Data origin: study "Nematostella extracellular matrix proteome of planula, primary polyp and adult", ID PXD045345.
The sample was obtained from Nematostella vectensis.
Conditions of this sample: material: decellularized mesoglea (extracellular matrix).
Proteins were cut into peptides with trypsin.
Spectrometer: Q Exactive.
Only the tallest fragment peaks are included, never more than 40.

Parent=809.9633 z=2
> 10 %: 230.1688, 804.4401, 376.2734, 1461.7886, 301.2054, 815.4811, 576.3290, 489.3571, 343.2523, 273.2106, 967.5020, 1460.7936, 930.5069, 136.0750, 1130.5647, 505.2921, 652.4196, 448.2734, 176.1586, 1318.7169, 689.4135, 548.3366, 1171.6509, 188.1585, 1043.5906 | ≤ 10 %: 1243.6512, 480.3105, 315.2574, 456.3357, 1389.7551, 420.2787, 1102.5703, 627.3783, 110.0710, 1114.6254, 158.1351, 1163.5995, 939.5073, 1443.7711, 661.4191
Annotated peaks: {"y1": 376.27, "y2": 489.36, "y3": 652.42, "y4": 815.48, "y5": 930.51, "y6": 1043.59, "y7": 1114.63, "y8": 1171.65, "y9": 1318.72, "b1": 301.21, "b2": 448.27, "b3": 505.29, "b4": 576.33, "b5": 689.41, "b6": 804.44, "b7": 967.50, "b8": 1130.56, "b9": 1243.65, "a1": 273.21, "a2": 420.28, "a4": 548.34, "a5": 661.42, "a7": 939.51, "a8": 1102.57, "Y immonium": 136.08, "tag ion": 230.17}
Best hit: (tmt)-AFGAIDYYLK(tmt)
Estimated probability: 0.99
PTMs: a TMT 6/10/11-plex tag on the N-terminus and a TMT 6/10/11-plex tag on K10 | Formula: C73[13C]8H121N13[15N]2O19 | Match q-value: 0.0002 | From protein: Signal transducer and activator of transcription (NEMVEDRAFT_v1g241935, A7S084) | Order not fixed by the main ion series: none